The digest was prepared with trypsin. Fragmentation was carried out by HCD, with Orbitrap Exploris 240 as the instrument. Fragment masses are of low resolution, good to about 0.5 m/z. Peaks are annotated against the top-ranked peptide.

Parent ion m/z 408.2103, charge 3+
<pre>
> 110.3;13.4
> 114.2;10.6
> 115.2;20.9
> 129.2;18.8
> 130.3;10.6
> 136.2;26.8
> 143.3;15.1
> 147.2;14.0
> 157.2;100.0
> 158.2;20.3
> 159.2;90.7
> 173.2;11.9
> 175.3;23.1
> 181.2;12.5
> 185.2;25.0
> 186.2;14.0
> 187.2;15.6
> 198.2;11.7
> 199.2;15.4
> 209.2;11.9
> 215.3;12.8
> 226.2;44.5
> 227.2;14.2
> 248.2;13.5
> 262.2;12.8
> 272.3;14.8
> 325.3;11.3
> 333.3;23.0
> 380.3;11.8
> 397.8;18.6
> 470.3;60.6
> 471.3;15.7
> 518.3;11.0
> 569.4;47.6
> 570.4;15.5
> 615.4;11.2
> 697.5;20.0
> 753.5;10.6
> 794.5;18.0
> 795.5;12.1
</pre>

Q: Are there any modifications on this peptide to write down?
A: No, none to report.

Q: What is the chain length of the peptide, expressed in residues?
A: Length: 11 residues.

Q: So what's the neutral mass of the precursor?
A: Neutral mass = 3 × (m/z − 1.00728) = 1221.609 Da.

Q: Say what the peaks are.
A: 175.3 (y1+ +R), 262.2 (y2+ +S), 333.3 (y3+ +A), 470.3 (y4+ +H), 569.4 (y5+ +V), 697.5 (y6+ +Q), 794.5 (y7+ +P), 397.8 (y7++), 185.2 (b2+ +AL), 753.5 (b7+), 157.2 (a2+), 110.3 (imm. H), 471.3 (y4+ isotope), 570.4 (y5+ isotope)

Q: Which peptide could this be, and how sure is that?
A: ALEDPQVHASR (very strong, 99%)

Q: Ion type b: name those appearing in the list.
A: b2 and b7.

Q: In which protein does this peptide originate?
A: Heat shock protein 83 (408928, A0A8U0WQG7), residues 669 to 679 (other genes whose proteins hold it: 2).